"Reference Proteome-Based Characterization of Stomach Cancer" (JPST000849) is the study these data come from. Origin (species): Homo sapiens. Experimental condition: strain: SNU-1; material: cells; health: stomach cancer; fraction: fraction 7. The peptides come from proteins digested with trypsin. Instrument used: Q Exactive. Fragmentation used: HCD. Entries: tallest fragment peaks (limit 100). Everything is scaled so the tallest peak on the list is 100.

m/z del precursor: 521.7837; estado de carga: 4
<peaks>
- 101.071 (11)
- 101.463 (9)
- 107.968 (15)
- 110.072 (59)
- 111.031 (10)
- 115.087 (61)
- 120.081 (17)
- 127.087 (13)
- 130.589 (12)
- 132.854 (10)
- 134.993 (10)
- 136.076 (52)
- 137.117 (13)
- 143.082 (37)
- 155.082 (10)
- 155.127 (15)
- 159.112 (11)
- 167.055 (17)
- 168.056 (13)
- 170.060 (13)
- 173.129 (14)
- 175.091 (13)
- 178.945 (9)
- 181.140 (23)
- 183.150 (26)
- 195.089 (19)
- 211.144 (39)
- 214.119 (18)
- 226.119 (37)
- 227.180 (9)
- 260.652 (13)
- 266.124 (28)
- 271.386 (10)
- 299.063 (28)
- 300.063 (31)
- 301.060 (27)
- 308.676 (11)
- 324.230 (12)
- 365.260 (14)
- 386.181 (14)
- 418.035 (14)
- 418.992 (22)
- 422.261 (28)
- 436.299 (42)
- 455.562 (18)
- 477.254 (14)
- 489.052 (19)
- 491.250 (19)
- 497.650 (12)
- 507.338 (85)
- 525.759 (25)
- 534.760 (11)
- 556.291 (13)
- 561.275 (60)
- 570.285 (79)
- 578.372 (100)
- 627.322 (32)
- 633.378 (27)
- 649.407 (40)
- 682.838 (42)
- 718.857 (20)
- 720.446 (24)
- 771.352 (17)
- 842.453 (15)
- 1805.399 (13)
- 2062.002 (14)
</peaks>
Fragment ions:
imm Q	101.071
imm H	110.072
int(AA-CO)	115.087
int(AA)	143.082
y1	181.140
int(PI-CO)	183.150
b2	195.089
int(PI)	211.144
int(AAA)	214.119
int(PQ)	226.119
b3	266.124
y3	365.260
b8++	386.181
y4	436.299
b14+++	455.562
b10++	491.250
y5	507.338
b11-H2O++	525.759
b11++	534.760
b12-H2O++	561.275
b12++	570.285
y6	578.372
y7	649.407
b14++	682.838
y8	720.446
b8	771.352
Best candidate: HGAPSPSHPISAPQAAAAAALR[Label:13C(6)], 99%
Mods: a heavy SILAC label on R22
Monoisotopic mass: 2083.1018 Da
Mass error: +1.8 ppm
Explained intensity: 59%
Taxon: Homo sapiens
Measured neutral mass: 2083.106 Da
Order not fixed by the main ion series: H1-G2, P4-H8, P9-I10, P13-Q14, A20-L21